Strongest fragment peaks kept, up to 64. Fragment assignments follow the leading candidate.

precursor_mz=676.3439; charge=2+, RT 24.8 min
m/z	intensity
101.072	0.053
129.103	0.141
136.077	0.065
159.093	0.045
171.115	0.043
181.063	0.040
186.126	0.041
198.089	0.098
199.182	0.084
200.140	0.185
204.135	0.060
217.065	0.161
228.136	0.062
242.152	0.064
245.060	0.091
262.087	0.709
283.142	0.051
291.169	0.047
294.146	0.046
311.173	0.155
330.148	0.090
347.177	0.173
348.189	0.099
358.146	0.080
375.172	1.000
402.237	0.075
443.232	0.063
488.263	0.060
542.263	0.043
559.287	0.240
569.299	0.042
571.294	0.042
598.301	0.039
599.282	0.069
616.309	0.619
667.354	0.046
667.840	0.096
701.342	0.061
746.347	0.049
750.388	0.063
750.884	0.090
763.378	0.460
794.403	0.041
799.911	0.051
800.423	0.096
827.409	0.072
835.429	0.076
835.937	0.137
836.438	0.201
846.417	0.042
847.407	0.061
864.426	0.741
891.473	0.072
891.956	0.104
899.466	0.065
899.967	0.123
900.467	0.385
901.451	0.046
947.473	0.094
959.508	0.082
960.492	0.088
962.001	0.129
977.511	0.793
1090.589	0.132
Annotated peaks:
204.135 y_2
291.169 y_3
348.189 y_4
559.287 y_6
616.309 y_7
763.378 y_8
864.426 y_9
977.511 y_10
1090.589 y_11
262.087 b_2
375.172 b_3
129.103 y_1-H2O
186.126 y_2-H2O
542.263 y_6-NH3
598.301 y_7-H2O
599.282 y_7-NH3
746.347 y_8-NH3
846.417 y_9-H2O
847.407 y_9-NH3
959.508 y_10-H2O
960.492 y_10-NH3
198.089 b_2-CH4SO
245.060 b_2-NH3
311.173 b_3-CH4SO
358.146 b_3-NH3
571.294 b_5-H2O
347.177 a_3
200.140 NI-CO internal
228.136 NI internal
Sequences that fit:
- M(ox)NILTFGPNGSGK: 0.99
Formula: C58H94N16O19S; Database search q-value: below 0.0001; Observed mass: 1350.673 Da; Order not shown by the fragments: M1-N2, P8-N9, G12-K13

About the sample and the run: The proteins underwent trypsin digestion. The mass spectrometer used was Orbitrap Exploris 480, with HCD as the fragmentation method.